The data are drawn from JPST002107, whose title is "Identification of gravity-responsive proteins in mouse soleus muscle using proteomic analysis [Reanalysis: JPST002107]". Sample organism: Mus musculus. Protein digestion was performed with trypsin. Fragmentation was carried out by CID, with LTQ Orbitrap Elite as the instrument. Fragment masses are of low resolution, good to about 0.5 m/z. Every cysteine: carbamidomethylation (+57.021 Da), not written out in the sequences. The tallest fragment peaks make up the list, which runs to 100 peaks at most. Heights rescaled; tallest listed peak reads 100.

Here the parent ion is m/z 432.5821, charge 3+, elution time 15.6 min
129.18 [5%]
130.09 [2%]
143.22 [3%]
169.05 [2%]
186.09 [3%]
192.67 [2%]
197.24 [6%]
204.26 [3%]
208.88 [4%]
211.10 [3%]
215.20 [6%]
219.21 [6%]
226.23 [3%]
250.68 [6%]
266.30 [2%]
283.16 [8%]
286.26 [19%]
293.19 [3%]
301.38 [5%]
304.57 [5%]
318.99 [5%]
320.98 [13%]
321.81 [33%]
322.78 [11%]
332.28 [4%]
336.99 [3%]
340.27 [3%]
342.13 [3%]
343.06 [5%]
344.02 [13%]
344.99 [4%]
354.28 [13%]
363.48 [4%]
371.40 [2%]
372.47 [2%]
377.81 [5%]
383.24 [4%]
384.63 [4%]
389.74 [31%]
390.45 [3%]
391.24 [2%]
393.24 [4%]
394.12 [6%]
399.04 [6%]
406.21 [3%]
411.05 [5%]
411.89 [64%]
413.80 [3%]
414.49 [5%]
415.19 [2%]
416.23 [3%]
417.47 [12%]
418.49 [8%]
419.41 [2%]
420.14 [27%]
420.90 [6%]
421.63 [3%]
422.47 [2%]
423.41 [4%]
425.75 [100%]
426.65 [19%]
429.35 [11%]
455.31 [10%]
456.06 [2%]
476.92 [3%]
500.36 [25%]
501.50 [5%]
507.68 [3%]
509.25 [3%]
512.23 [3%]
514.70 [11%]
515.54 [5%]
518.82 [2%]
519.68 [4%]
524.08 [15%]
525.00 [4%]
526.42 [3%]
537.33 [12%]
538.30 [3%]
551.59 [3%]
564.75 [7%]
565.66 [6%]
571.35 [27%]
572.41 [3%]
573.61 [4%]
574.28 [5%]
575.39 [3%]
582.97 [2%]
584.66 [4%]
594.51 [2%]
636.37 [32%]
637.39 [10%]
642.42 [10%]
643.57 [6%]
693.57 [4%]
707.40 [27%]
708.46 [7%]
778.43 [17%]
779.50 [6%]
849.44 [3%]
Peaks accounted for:
204.26 y2 +GK
332.28 y3 +K
429.35 y4 +P
500.36 y5 +A
571.35 b5
642.42 b6 +A
321.81 b6^2
778.43 b8-H2O
286.26 a3 or b5^2
389.74 y12^3 or b8-H2O^2
501.50 y5 13C
572.41 b5 13C
643.57 b6 13C
779.50 b8-H2O 13C
Candidate: EALEKAGPAPKGK - high, 90%
Mods: none | Calculated monoisotopic mass: 1294.7245 Da | Bonds covered: 6 of 12 | From protein: Actin maturation protease (Actmap, J3QPC3) | Protein positions: 93-105 | Stretches of unproven order: E1-K5, G7-P8, G12-K13